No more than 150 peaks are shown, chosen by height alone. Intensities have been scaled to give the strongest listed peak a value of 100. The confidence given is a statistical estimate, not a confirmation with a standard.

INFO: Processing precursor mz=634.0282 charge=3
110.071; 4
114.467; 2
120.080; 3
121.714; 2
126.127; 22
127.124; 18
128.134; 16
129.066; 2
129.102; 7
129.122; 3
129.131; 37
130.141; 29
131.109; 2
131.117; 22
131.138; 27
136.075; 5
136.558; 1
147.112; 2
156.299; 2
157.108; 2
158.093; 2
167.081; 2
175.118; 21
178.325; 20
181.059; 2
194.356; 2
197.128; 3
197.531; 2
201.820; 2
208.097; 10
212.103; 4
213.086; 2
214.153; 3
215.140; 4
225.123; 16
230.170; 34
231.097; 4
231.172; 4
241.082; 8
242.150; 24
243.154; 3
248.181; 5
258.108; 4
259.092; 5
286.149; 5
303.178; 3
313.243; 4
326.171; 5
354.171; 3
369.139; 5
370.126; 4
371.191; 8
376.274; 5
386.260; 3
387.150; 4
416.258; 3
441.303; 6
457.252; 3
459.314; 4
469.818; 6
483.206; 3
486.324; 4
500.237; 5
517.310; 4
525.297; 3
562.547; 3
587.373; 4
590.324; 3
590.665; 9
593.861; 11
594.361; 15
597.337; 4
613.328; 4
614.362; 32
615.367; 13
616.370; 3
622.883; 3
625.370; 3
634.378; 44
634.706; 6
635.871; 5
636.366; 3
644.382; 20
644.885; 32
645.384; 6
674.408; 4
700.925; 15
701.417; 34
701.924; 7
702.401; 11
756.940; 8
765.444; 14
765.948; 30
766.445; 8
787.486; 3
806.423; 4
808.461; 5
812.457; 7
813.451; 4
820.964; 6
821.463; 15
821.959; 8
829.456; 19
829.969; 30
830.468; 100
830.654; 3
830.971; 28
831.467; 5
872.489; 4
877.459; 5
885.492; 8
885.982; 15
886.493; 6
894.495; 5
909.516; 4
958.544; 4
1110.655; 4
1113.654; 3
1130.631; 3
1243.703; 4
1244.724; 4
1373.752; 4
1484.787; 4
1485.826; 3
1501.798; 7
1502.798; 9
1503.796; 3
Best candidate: LQEEITK[TMT6plex]QSPTLQR [99%]
PTMs: a TMT 6/10/11-plex tag on K7 | Molecular formula: C79[13C]4H143N22[15N]O27 | Cleavages seen: 11 of 13 | From protein: Ubiquitin carboxyl-terminal hydrolase 14 (USP14, P54578) | Protein's organism: Homo sapiens | Measured neutral mass: 1899.063 Da | Residues whose order the peaks leave open: L1-Q2, Q8-S9
Fragment matches: reporter ion = 129.131, intact tag = 230.170, y5 = 614.362, y12++ = 829.969, reporter ion = 130.141, reporter ion = 131.138, b2 = 242.150, reporter ion = 126.127, y1 = 175.118, y9++ = 644.382, y7 = 829.456, reporter ion = 127.124, b2-NH3 = 225.123, reporter ion = 128.134, y12-NH3++ = 821.463, y8++ isotope = 594.361, y10++ = 700.925, y11++ = 765.444, y5 isotope = 615.367, y8++ = 593.861, y12-NH3++ isotope = 821.959, y13-NH3++ = 885.492, b3 = 371.191, y11-NH3++ = 756.940, y12-H2O++ = 820.964, y2-NH3 = 286.149, y9-NH3++ = 635.871, b4 = 500.237, int QEE-H2O = 369.139, int TK[TMT6plex]Q = 587.373, y4 = 517.310, b5 = 613.328, int QEE = 387.150, y5-NH3 = 597.337, int TK[TMT6plex]QS = 674.408, intact tag isotope = 231.172, b3-NH3 = 354.171, y3 = 416.258, b4-NH3 = 483.206, a2 = 214.153, b2 isotope = 243.154, y2 = 303.178, y5 2nd isotope = 616.370, y1-NH3 = 158.093, y1-H2O = 157.108

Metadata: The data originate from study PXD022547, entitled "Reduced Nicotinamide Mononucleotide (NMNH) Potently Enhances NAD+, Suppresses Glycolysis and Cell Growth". The sample was prepared from Homo sapiens. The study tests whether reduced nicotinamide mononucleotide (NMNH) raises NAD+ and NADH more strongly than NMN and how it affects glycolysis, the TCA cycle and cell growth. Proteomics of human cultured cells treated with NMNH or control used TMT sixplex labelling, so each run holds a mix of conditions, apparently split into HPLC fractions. The sample: material: cultured cells. For digestion, trypsin was used. Precursors were fragmented using HCD; instrument: Orbitrap Fusion Lumos.